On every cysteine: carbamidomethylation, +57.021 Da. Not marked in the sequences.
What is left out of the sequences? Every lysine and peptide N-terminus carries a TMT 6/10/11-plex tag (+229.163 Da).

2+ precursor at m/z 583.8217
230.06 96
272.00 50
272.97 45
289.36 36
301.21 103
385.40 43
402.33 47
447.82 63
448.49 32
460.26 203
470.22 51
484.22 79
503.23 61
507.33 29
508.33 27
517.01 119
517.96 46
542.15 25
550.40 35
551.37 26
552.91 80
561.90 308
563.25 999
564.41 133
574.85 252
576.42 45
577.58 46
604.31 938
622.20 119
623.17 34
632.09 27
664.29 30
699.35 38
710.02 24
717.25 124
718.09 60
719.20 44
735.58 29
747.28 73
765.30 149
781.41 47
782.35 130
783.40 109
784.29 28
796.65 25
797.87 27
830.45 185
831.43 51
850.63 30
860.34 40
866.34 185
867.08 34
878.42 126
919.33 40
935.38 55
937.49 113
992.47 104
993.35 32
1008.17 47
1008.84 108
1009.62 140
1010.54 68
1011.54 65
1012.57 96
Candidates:
1. AFDTTLGGR (prob. 99%)
Mods: only the fixed ones; Monoisotopic mass: 1165.6294 Da; Bonds covered: 7 of 8; Precursor neutral mass: 1165.629 Da; Termini: one end was not made by the enzyme; Order not shown by the fragments: F2-D3
Labelled peaks:
| m/z | ion |
|---|---|
| 272.00 | y3-NH3 |
| 301.21 | b1 |
| 402.33 | y4 |
| 503.23 | y5 |
| 563.25 | b3 |
| 564.41 | b3 M+1 |
| 574.85 | precursor-H2O^2 |
| 604.31 | y6 |
| 664.29 | b4 |
| 747.28 | b5-H2O |
| 765.30 | b5 |
| 860.34 | b6-H2O |
| 866.34 | y8 |
| 878.42 | b6 |
| 935.38 | b7 |
| 992.47 | b8 |
| 993.35 | b8 M+1 |

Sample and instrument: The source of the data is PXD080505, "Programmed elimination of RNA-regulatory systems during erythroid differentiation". Organisms in this study: Homo sapiens and Mus musculus. The sample: material: sorted blood reticulocytes; method: TMT multiplexed, SPS-MS3 with FAIMS; fraction: BPRP fraction 05. Peptides were generated by digestion with trypsin. Fragmentation was done with CID. Low-resolution MS/MS; allow 0.5 m/z on fragment masses.